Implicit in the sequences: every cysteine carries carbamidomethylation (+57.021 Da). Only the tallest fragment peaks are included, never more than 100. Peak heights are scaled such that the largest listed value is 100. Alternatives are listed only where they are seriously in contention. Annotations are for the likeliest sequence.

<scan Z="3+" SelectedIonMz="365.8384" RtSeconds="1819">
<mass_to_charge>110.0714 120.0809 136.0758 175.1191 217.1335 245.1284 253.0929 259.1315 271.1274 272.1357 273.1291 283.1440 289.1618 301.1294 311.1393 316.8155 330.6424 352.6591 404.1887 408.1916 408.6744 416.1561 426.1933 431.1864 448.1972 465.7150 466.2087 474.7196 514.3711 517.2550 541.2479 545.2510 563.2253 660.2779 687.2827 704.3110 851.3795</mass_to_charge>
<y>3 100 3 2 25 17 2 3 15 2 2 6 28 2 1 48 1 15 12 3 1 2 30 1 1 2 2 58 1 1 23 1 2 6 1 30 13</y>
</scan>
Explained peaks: 110.07 immonium H, 120.08 immonium F, 136.08 immonium Y, 175.12 y1, 217.13 a2, 245.13 b2, 253.09 int(HD), 271.13 y4^2+, 272.14 y2-NH3, 283.14 int(FY-CO), 289.16 y2, 301.13 int(YH), 311.14 int(FY), 316.82 y7^3+, 352.66 y5^2+, 404.19 y3, 408.19 int(PFY), 416.16 int(YHD), 426.19 y6^2+, 448.20 int(FYH), 465.72 y7-H2O^2+, 466.21 y7-NH3^2+, 474.72 y7^2+, 541.25 y4, 545.25 int(PFYH), 563.23 int(FYHD), 660.28 int(PFYHD), 687.28 y5-NH3, 704.31 y5, 851.38 y6
Candidate peptides:
- FPFYHDNR - 0.99
Modifications: none
Monoisotopic mass: 1094.4934 Da
Precursor error: -0.0 ppm
Bond coverage: 7 of 7
Order not shown by the fragments: none

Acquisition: Conditions of this sample: run type: standard. Fragmented by HCD. Material: synthetic peptides.